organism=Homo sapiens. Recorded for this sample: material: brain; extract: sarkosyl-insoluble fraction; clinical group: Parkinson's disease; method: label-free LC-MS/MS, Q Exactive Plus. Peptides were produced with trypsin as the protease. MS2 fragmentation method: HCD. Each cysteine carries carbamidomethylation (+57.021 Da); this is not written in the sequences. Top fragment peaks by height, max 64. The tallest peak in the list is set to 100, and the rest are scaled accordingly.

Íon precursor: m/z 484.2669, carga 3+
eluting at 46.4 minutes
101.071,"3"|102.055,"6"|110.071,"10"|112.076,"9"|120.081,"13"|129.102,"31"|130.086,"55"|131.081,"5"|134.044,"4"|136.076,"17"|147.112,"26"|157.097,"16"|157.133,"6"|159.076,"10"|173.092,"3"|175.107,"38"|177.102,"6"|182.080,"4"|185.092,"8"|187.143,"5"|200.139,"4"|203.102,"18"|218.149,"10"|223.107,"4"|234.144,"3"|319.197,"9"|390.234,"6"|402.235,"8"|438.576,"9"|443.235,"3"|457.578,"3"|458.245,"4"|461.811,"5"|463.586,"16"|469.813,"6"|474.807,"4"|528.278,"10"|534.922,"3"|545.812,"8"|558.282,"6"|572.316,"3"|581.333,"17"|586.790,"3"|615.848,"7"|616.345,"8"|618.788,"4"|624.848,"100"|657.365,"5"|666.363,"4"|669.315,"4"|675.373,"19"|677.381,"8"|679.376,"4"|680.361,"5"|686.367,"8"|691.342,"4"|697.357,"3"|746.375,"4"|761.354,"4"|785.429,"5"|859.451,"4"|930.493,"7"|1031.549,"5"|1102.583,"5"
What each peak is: 147.112 y1, 218.149 y2, 319.197 y3, 390.234 y4, 677.381 y7, 545.812 y11^2, 581.333 y12^2, 624.848 y13^2, 675.373 y14^2, 203.102 b2, 129.102 y1-H2O, 130.086 y1-NH3, 200.139 y2-H2O, 615.848 y13-H2O^2, 666.363 y14-H2O^2, 185.092 b2-H2O, 558.282 b12-NH3^2, 175.107 a2, 131.081 internal SA-CO, 159.076 internal SA, 173.092 internal AT, 616.345 y13-H2O^2 iso1
First choice: TTSASRAVSSLATAK
Confidence: 0.99
Competing matches: nothing close
Mods: none | Precursor mass error: +0.1 ppm | Intensity explained: 61% | Backbone bonds with an ion: 9 of 14 | Protein match: Serine/threonine-protein kinase DCLK1 (DCLK1, O15075) | Measured neutral mass: 1449.779 Da | Order not shown by the fragments: S5-V8, S9-L11